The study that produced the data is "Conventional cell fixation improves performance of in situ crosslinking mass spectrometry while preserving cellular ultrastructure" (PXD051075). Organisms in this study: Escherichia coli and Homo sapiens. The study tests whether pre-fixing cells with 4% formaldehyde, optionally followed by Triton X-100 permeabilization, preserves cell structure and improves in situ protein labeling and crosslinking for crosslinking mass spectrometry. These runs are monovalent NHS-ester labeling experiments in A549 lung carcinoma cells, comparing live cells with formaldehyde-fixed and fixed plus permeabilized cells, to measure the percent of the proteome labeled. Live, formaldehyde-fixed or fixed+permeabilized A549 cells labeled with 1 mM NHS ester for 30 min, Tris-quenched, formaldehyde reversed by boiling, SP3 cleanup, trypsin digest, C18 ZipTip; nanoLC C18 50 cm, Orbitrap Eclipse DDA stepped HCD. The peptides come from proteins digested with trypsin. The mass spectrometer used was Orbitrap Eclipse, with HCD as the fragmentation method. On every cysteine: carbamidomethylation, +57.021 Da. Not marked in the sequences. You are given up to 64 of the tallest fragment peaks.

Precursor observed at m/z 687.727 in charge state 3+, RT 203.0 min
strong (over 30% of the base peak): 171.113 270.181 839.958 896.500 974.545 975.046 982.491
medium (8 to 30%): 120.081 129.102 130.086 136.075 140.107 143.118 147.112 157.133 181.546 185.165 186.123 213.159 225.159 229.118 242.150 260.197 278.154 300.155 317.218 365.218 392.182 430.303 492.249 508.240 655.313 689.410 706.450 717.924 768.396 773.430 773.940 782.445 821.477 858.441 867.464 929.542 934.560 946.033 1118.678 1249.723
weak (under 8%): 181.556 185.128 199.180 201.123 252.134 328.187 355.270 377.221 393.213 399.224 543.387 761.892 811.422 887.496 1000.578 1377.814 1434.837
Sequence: IGVLDEGKMK(prop)LDYILGLK
Est. probability: 90%
Calculated mass: 2060.1592 Da | Share of listed intensity explained: 68% | Backbone bonds with an ion: 17 of 17 | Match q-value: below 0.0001 | Neutral mass: 2060.159 Da | Residues whose order the peaks leave open: none
Identified fragments: 147.112 (y1 +K), 260.197 (y2 +L), 317.218 (y3 +G), 430.303 (y4 +L), 543.387 (y5 +I), 706.450 (y6 +Y), 821.477 (y7 +D), 934.560 (y8 +L), 1118.678 (y9 +K(prop)), 1249.723 (y10 +M), 1377.814 (y11 +K), 689.410 (y11^2), 1434.837 (y12 +G), 717.924 (y12^2), 782.445 (y13^2 +E), 839.958 (y14^2 +D), 896.500 (y15^2 +L), 946.033 (y16^2 +V), 974.545 (y17^2 +G), 171.113 (b2 +IG), 270.181 (b3 +V), 129.102 (y1-18), 130.086 (y1-17), 887.496 (y15-18^2), 143.118 (a2), 185.165 (int VL-28), 186.123 (int GK), 201.123 (int LD-28), 213.159 (int VL), 229.118 (int LD), 328.187 (int VLD), 392.182 (int LDY), 136.075 (immonium Y), 975.046 (y17^2 iso1)